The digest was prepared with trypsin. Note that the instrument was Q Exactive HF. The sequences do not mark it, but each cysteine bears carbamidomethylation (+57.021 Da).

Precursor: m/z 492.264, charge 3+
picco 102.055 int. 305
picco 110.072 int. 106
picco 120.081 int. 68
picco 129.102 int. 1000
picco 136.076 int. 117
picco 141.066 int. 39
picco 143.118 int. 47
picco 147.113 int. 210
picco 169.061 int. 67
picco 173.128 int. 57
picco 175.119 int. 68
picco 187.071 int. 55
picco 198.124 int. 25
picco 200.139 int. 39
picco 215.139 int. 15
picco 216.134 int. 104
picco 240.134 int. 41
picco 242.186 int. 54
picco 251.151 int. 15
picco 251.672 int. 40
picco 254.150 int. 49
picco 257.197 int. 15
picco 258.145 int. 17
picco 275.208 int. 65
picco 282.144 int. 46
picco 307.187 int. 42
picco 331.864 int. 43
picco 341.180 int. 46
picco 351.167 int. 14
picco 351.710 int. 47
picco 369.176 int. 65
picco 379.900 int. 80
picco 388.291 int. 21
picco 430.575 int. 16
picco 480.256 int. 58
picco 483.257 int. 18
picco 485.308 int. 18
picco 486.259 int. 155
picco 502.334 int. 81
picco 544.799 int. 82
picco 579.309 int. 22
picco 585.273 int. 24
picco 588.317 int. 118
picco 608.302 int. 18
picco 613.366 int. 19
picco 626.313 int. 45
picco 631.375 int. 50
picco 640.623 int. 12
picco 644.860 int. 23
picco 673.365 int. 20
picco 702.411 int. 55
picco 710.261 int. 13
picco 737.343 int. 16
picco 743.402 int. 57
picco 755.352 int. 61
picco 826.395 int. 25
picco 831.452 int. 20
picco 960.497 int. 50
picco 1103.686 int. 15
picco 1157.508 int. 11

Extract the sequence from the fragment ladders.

The precursor's neutral mass is 1473.770 Da, given m/z 492.264 and charge 3+.

y ladder as read from the C-terminus, with water plus a proton (19.018) as the base:
y1 147.113: +128.095 = K
y2 275.208: +128.095 = K
y3 388.291: +113.083 = L/I
y4 502.334: +114.043 = N
y5 631.375: +129.041 = E
y6 702.411: +71.036 = A
y7 831.452: +129.041 = E
y8 960.497: +129.045 = E
Beyond the last y ion, up to the whole peptide (MH+): 514.28 = an unresolved gap

Result: (514.28 Da)EEAENLKK, incomplete where a mass is shown. I and L are not distinguished.

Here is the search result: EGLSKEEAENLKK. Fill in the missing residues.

EGLSK accounts for the 514.28 gap (calc. 514.275).
Whole peptide: calculated 1473.767 Da, measured 1473.770.

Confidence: confident
Ion assignments: 147.113 y1 | 275.208 y2 | 388.291 y3 | 502.334 y4 | 251.672 y4^2 | 631.375 y5 | 702.411 y6 | 351.710 y6^2 | 831.452 y7 | 960.497 y8 | 544.799 y9^2 | 588.317 y10^2 | 644.860 y11^2 | 673.365 y12^2 | 187.071 b2 | 258.145 b5^2 | 129.102 y1-18 | 257.197 y2-18 | 485.308 y4-17 | 613.366 y5-18 | 307.187 y5-18^2 | 579.309 y10-18^2 | 169.061 b2-18 | 282.144 b3-18 | 369.176 b4-18 | 626.313 b6-18 | 755.352 b7-18 | 826.395 b8-18 | 102.055 a1 | 486.259 precursor-18^3 | 198.124 int. SK-18 | 216.134 int. SK | 242.186 int. LK